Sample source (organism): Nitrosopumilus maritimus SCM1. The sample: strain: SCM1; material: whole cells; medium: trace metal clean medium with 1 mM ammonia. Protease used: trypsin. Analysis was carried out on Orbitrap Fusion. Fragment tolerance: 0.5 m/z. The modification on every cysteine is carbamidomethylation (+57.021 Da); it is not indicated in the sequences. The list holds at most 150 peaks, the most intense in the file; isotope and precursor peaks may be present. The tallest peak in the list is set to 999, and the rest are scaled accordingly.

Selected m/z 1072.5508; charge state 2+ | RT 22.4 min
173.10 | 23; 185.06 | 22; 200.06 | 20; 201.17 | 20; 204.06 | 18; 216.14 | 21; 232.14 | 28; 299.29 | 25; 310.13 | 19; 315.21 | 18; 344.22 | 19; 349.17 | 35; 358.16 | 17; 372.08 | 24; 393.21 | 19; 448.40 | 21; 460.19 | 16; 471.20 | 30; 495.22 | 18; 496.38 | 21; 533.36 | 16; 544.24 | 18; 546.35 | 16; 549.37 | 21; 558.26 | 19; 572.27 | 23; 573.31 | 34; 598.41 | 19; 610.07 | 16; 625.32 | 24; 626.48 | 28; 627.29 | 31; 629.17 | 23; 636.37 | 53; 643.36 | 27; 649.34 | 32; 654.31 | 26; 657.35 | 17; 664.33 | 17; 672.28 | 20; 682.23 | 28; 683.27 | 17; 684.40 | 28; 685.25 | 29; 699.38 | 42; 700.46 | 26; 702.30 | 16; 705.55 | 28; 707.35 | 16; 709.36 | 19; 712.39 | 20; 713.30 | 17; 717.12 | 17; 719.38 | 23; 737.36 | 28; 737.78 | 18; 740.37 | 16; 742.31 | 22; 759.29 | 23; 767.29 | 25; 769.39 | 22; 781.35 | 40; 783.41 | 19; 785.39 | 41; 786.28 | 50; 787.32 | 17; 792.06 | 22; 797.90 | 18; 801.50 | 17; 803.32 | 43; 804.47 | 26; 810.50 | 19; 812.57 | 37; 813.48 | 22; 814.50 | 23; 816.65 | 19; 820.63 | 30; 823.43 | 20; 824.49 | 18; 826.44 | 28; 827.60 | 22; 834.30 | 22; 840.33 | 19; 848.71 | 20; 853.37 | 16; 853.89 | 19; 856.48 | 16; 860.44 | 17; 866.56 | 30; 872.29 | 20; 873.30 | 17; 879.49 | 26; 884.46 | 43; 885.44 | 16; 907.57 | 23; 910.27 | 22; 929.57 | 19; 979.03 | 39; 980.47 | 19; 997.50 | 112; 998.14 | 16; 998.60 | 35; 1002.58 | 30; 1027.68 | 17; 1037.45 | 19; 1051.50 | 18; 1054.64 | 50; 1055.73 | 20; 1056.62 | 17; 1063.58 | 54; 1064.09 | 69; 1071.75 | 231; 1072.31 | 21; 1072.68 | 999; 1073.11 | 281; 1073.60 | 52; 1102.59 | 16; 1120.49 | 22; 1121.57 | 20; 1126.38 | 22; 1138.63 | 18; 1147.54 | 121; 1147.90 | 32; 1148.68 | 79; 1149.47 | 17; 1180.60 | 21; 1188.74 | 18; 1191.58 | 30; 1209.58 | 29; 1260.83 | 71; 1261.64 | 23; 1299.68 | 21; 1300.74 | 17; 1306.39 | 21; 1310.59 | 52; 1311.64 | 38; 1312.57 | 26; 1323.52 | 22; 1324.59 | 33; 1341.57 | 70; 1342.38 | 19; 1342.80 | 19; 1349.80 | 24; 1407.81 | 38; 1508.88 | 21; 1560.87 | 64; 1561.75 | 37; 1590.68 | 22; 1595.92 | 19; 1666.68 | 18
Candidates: {"VAQAEHTFIPTEDGVTVTTK": 0.99}
PTMs: none; Elemental formula: C94H150N24O33; Monoisotopic mass: 2143.0797 Da; Mass error: +3.4 ppm; Source protein: Methionine aminopeptidase (map, A9A368); Residues: 277-296; Taxon: Nitrosopumilus maritimus; Residues the ladder does not order: V1-Q3, A4-E5, P10-E12, G14-V15, T18-K20
Fragment matches:
* 299.29 = b3
* 349.17 = y3
* 448.40 = y4
* 549.37 = y5
* 636.37 = b6
* 705.55 = y7
* 709.36 = a7
* 719.38 = b7-H2O
* 737.36 = b7
* 820.63 = y8
* 823.43 = y15^2
* 856.48 = a8
* 884.46 = b8
* 885.44 = b8 13C
* 980.47 = b9-NH3
* 997.50 = b9
* 1063.58 = prec-H2O^2
* 1147.54 = y11
* 1260.83 = y12
* 1261.64 = y12 13C
* 1324.59 = b12
* 1407.81 = y13
* 1508.88 = y14